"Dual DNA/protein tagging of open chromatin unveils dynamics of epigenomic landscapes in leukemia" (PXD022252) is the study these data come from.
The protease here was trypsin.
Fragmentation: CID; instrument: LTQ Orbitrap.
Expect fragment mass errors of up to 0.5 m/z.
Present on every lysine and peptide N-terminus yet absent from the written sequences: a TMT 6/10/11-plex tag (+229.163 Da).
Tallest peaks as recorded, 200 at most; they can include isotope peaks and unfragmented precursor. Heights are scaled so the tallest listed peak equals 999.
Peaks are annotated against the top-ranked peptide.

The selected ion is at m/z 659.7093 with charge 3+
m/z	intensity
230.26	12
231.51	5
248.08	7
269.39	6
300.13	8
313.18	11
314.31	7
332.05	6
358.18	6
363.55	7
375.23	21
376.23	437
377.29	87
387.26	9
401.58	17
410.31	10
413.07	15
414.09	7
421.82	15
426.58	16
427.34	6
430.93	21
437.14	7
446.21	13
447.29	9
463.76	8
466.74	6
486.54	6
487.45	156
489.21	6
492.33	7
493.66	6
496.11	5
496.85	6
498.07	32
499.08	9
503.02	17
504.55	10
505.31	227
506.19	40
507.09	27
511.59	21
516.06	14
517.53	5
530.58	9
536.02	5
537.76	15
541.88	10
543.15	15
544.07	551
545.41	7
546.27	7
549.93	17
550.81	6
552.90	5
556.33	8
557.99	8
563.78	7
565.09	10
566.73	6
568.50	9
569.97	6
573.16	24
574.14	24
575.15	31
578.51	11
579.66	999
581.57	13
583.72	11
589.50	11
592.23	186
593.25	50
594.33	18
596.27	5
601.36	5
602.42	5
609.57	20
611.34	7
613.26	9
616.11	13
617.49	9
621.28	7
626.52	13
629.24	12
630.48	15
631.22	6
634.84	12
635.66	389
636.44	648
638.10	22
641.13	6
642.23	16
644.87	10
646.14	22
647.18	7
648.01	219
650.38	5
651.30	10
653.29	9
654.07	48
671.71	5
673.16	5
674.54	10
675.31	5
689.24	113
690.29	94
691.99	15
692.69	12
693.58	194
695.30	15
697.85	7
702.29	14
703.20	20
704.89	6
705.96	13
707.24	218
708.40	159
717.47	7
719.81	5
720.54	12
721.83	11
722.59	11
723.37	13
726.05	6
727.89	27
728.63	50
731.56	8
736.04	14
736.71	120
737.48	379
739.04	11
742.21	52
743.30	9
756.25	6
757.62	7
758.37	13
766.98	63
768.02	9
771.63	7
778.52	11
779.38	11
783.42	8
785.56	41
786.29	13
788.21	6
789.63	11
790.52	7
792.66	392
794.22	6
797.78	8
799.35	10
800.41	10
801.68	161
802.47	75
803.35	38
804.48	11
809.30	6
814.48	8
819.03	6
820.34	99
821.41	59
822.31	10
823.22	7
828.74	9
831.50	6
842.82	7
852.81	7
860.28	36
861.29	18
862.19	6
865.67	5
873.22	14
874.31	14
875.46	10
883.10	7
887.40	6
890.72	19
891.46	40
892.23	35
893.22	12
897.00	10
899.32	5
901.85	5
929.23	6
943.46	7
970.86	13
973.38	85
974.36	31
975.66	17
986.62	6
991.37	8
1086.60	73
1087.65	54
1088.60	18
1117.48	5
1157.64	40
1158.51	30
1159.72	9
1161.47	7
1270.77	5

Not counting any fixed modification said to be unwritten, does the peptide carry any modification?
Nope.

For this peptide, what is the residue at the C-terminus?
Lysine (K).

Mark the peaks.
579.66 = b9++, 544.07 = b8++, 376.23 = y1+, 792.66 = b13-H2O++, 635.66 = b10++, 505.31 = y2+, 707.24 = y4+, 693.58 = b11++, 592.23 = y3+, 801.68 = b13++ or y13-NH3++, 487.45 = b7++, 736.71 = b12++, 689.24 = y4-H2O+, 820.34 = y5+, 377.29 = y1+ iso1, 973.38 = b7+, 1086.60 = b8+, 821.41 = y5+ iso1, 1087.65 = b8+ iso1, 593.25 = y3+ iso1, 1157.64 = b9+, 506.19 = y2+ iso1, 891.46 = y6+, 860.28 = b6+, 974.36 = b7+ iso1, 575.15 = y3-NH3+, 1158.51 = b9+ iso1, 727.89 = b12-H2O++, 573.16 = b3+, 861.29 = b6+ iso1

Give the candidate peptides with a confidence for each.
ETLESALIALDSEK
Confidence: 99%
Close rivals: none in contention

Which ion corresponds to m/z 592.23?
The peak at m/z 592.23 is the ion y3+, which here means the last 3 residues (SEK), charge 1+.

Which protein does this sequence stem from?
Histone-lysine N-methyltransferase EHMT1 (EHMT1, Q9H9B1), residues 718 to 731.

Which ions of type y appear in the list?
y1, y2, y3, y4, y5 and y6.